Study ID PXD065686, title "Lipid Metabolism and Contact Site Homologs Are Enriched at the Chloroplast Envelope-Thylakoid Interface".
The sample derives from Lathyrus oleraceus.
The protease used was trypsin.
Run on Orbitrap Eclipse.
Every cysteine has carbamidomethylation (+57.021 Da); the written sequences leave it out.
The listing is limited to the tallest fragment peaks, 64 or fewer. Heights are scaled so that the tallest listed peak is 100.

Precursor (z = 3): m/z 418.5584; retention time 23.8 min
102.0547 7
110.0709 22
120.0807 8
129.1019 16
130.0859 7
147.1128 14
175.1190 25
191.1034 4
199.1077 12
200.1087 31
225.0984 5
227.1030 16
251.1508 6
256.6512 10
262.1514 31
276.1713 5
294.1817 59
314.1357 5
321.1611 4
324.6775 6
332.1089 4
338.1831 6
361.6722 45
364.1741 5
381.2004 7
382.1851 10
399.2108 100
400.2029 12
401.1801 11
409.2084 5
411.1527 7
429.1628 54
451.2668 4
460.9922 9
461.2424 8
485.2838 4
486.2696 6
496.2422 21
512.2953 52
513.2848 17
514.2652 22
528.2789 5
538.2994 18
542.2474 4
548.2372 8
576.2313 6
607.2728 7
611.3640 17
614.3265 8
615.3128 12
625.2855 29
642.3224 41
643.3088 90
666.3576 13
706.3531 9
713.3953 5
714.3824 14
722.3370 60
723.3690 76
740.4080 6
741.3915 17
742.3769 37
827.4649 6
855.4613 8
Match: no reliable match
Measured neutral mass: 1252.653 Da
Part of the spectrum fits: IPESDFK [z=2] - 147.1128: y1, 294.1817: y2, 409.2084: y3, 496.2422: y4, 542.2474: b5, 625.2855: y5, 722.3370: y6